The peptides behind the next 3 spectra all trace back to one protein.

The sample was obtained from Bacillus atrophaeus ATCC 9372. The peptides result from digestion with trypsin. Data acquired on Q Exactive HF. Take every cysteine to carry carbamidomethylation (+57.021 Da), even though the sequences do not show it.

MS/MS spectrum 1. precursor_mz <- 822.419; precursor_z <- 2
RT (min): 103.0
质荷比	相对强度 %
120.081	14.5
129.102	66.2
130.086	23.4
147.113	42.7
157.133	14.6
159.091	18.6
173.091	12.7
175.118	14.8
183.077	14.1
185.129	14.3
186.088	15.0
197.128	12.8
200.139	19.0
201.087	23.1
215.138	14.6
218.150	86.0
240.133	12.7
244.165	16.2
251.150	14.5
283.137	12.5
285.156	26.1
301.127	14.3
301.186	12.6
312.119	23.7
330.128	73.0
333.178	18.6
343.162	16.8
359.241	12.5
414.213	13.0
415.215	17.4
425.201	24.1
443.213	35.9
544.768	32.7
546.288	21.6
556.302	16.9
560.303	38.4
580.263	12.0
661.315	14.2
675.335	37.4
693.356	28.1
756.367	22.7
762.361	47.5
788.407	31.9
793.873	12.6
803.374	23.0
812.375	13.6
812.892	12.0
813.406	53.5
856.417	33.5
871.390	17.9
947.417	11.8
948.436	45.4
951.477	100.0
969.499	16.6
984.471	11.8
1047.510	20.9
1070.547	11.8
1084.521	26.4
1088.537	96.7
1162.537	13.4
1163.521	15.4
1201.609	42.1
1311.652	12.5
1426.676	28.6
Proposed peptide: EAEILHYIDNLDAK
ID confidence: very high
Peak labels:
y(1)-H2O: 129.102
y(1)-NH3: 130.086
y(1): 147.113
a(2): 173.091
b(2)-H2O: 183.077
y(2)-H2O: 200.139
b(2): 201.087
y(2): 218.150
LH internal: 251.150
HY internal: 301.127
b(3)-H2O: 312.119
b(3): 330.128
y(3): 333.178
IDN internal: 343.162
LHY internal: 414.213
a(4): 415.215
b(4)-H2O: 425.201
b(4): 443.213
y(9)++: 544.768
b(5): 556.302
y(5): 560.303
y(6): 675.335
b(6): 693.356
y(7): 788.407
p-H2O++: 813.406
b(7): 856.417
y(8): 951.477
b(8): 969.499
y(9)-H2O: 1070.547
b(9): 1084.521
y(9): 1088.537
y(10): 1201.609
b(11): 1311.652
b(12): 1426.676
Probable second peptide in the scan: VGQVANYDKLTLDVWTDGSTGPK (3+, m/z 822.08): y(2) 244.165, b(3) 285.156, y(3) 301.186, y(6) 546.288, y(7) 661.315, y(8) 762.361, y(9) 948.436, y(10) 1047.510, y(11) 1162.537

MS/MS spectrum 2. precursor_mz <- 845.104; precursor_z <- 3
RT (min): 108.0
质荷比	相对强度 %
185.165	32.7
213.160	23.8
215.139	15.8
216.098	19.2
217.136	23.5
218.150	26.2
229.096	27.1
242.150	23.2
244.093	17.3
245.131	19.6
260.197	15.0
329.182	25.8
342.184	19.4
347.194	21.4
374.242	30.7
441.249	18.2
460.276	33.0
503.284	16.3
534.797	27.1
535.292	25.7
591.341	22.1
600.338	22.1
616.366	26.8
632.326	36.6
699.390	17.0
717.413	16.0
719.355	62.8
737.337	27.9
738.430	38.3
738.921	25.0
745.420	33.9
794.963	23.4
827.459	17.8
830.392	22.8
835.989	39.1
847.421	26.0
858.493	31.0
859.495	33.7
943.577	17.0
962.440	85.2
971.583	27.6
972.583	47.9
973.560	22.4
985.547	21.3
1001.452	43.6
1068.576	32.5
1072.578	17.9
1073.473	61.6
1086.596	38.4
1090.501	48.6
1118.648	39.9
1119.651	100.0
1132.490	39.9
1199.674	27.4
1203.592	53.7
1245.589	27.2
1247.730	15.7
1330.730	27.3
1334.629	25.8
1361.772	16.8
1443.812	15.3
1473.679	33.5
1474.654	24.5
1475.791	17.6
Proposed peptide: GIASNGKPFLTLMLQDQSGDIEAK
ID confidence: very high
Peak labels:
LT internal: 215.139
QS internal: 216.098
y(2): 218.150
b(3): 242.150
QD internal: 244.093
PF internal: 245.131
b(4): 329.182
y(3): 347.194
y(4): 460.276
b(11)-H2O++: 534.797
b(11)-NH3++: 535.292
b(12)-H2O++: 591.341
b(12)++: 600.338
y(6): 632.326
y(7): 719.355
y(8)-NH3: 830.392
y(8): 847.421
y(9): 962.440
b(10): 985.547
b(11)-H2O: 1068.576
y(10)-NH3: 1073.473
b(11): 1086.596
y(10): 1090.501
b(12): 1199.674
y(11): 1203.592
b(13): 1330.730
y(12): 1334.629
b(14): 1443.812
Probable second peptide in the scan: VLNNKFLIELENLK (2+, m/z 843.99): b(2) 213.160, y(2) 260.197, y(3) 374.242, b(4) 441.249, y(4) 503.284, y(5) 616.366, y(7) 858.493, y(8) 971.583, y(9) 1118.648

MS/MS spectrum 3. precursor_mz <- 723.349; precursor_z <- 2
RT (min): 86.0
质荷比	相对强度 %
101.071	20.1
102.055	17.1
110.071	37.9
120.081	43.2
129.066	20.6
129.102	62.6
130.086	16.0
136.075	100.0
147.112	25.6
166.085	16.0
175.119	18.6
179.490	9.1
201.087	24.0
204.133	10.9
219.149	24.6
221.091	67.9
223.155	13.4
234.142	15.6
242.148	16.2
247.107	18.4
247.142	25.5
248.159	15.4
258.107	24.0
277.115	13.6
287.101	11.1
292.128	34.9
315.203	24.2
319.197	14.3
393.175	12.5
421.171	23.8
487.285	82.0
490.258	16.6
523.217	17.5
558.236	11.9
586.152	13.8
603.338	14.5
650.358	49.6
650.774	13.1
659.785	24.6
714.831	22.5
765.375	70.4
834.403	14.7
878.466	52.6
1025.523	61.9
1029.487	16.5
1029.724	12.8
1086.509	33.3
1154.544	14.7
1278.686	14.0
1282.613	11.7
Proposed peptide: YGAEFIDYPAATK
ID confidence: very high
Peak labels:
GA-CO internal: 101.071
imm E: 102.055
imm F: 120.081
GA internal: 129.066
y(1)-H2O: 129.102
y(1)-NH3: 130.086
imm Y: 136.075
y(1): 147.112
AE internal: 201.087
b(2): 221.091
y(2): 248.159
GAE internal: 258.107
EF internal: 277.115
b(3): 292.128
y(3): 319.197
a(4): 393.175
b(4): 421.171
y(5): 487.285
y(6): 650.358
p-NH3++: 714.831
y(7): 765.375
y(8): 878.466
y(9): 1025.523
y(12): 1282.613

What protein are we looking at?
3'-5' exoribonuclease YhaM (yhaM, A0ABM5LUH6).

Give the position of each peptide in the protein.
GIASNGKPFLTLMLQDQSGDIEAK (26-49), YGAEFIDYPAATK (139-151), EAEILHYIDNLDAK (266-279).

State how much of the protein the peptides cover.
That is 51 of 314 residues, so 16%.